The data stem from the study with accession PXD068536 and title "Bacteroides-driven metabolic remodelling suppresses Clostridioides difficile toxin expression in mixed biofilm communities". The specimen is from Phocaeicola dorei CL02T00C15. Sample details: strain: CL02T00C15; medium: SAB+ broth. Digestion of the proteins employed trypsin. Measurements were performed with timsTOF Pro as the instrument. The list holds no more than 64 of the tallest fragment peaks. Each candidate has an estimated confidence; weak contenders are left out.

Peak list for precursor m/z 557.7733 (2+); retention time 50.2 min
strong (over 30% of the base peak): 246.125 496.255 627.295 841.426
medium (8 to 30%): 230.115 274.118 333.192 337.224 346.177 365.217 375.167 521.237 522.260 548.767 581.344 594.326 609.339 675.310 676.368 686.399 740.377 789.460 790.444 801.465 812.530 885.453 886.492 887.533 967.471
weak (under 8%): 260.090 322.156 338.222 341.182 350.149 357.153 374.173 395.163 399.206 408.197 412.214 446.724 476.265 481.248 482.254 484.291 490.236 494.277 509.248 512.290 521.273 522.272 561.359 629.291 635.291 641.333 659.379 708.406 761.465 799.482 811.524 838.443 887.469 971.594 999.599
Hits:
1) SWTIMYWK | 99%
Molecular formula: C55H75N11O12S; Mass error: +0.3 ppm; Backbone bonds with an ion: 5 of 7
Interpreted peaks: a_2+ = 246.125 | b_2+ = 274.118 | y_2+ = 333.192 | int TIM = 346.177 | b_3-H2O+ = 357.153 | b_3+ = 375.167 | int IMY = 408.197 | y_6-H2O++ = 412.214 | y_3+ = 496.255 | precursor-H2O++ = 548.767 | y_4+ = 627.295 | y_5+ = 740.377 | y_6+ = 841.426